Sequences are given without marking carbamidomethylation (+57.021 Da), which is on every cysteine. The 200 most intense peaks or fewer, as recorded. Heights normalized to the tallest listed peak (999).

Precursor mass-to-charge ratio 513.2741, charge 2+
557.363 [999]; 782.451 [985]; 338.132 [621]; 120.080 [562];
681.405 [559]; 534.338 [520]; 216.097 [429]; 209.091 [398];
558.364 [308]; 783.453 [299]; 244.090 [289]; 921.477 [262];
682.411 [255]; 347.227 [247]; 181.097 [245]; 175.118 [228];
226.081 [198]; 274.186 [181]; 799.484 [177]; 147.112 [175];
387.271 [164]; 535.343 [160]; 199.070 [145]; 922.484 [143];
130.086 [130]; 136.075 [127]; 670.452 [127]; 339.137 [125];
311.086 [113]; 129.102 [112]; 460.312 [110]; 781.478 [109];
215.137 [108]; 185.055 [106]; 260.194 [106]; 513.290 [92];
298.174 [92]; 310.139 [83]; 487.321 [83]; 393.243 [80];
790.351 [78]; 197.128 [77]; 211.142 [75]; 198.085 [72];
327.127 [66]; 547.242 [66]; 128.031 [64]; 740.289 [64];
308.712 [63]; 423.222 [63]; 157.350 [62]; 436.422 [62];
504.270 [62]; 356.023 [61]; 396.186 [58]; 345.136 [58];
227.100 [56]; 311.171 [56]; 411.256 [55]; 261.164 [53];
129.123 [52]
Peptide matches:
* NETFFIVR (0.99)
Modified residues: none | Chemical formula: C48H72N12O13 | Theoretical neutral mass: 1024.5342 Da | Intensity explained: 43% | Backbone bonds with an ion: 6 of 7 | From protein: Ankyrin repeat and LEM domain-containing protein 1 homolog (lem-3, G5EGA3) | Neutral mass: 1024.534 Da
Marked peaks: 120.08 imm(F) | 175.12 y1 | 216.10 a2 | 226.08 b2-H2O | 244.09 b2 | 274.19 y2 | 327.13 b3-H2O | 345.14 b3 | 387.27 y3 | 504.27 prec-H2O++ | 534.34 y4 | 535.34 y4 13C | 681.41 y5 | 682.41 y5 13C | 782.45 y6 | 783.45 y6 13C

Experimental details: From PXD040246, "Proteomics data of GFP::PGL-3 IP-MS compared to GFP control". Species sampled: Caenorhabditis elegans. Experimental condition: material: embryos; treatment: heat stress (26 °C); extract: GFP-Trap immunoprecipitation. Proteins were subjected to digestion with trypsin. Peptides were fragmented with HCD and the spectra were recorded on Orbitrap Exploris 480.